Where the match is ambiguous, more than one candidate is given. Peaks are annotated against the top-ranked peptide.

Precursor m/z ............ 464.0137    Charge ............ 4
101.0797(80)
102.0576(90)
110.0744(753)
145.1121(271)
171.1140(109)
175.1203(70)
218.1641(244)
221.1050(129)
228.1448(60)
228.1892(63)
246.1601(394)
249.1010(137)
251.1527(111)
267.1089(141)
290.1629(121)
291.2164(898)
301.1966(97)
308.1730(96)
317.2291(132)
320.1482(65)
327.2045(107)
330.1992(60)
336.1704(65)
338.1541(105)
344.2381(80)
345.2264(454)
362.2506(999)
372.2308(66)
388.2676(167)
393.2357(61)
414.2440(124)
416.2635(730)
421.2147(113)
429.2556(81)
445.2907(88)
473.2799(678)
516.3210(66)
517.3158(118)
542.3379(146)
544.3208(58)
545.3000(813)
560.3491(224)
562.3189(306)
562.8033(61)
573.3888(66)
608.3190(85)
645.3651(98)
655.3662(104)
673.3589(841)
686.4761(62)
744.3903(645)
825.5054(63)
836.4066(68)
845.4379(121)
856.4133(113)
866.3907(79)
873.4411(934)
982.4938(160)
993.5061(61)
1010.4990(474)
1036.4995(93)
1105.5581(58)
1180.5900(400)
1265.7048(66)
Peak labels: 291.2164 [y1 +K[iTRAQ4plex]]; 362.2506 [y2 +A]; 560.3491 [y4 +PT]; 246.1601 [b1 +[iTRAQ4plex]-T]; 345.2264 [b2 +V]; 416.2635 [b3 +A]; 545.3000 [b4 +E]; 673.3589 [b5 +Q]; 744.3903 [b6 +A]; 873.4411 [b7 +E]; 1010.4990 [b8 +H]; 1180.5900 [b10 +LG]; 344.2381 [y2-H2O]; 445.2907 [y3-H2O]; 542.3379 [y4-H2O]; 655.3662 [b5-H2O]; 856.4133 [b7-NH3]; 1105.5581 [b9-H2O]; 218.1641 [a1]; 317.2291 [a2]; 388.2676 [a3]; 645.3651 [a5]; 171.1140 [internal VA]; 267.1089 [internal EH]; 308.1730 [internal HLG]
Interpretation: [iTRAQ4plex]-TVAEQAEHLGIPTAK[iTRAQ4plex]
Posterior probability: 0.99
Modifications: an iTRAQ 4-plex tag on the N-terminus and an iTRAQ 4-plex tag on K15 | Formula: C76[13C]6H137N21[15N]2O25 | Cleavages seen: 12 of 14 | From protein: Proline--tRNA ligase (proS, B5EKH7) | Organism: Acidithiobacillus ferrooxidans | Neutral mass: 1852.026 Da

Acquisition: The sample derives from Acidithiobacillus ferrooxidans ATCC 53993. The study asks how the biomining acidophile Acidithiobacillus ferrooxidans ATCC 53993 copes with high cadmium concentrations. Cells grown without cadmium, cells adapted to 100 mM CdSO4 and cells given a 60 min shock in 75 mM CdSO4 were compared by iTRAQ 4-plex quantitative proteomics. The three labelled samples were pooled into one mix, which was injected three times as technical replicates. Proteins were digested with trypsin. Recorded on TripleTOF 5600.